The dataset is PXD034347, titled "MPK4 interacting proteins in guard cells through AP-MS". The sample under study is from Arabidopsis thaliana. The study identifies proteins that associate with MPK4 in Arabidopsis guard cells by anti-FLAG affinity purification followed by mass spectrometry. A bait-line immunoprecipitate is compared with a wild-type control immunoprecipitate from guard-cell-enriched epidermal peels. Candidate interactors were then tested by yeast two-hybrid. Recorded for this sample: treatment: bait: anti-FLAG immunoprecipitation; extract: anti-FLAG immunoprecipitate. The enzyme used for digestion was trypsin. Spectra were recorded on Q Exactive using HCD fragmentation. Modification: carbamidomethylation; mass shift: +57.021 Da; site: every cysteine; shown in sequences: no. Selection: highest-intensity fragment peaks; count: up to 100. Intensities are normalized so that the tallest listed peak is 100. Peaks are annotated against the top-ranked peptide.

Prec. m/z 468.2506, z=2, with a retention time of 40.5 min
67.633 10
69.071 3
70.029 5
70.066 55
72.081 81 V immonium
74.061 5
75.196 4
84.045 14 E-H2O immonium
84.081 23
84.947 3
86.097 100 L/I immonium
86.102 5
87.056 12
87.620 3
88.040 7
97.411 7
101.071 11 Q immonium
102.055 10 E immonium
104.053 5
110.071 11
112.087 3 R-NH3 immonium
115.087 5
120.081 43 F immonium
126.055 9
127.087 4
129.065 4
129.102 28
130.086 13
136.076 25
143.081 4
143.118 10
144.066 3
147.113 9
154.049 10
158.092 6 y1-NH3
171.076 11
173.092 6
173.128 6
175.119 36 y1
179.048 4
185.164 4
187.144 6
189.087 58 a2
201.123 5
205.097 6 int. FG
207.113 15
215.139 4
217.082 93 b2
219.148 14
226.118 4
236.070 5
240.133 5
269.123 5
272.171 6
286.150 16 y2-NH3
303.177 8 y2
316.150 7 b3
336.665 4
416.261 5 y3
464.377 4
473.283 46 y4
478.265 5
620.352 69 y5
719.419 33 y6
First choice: SEVFGLQR
Probability: 65%
Competing matches: SEVFGIQR (confidence 35%)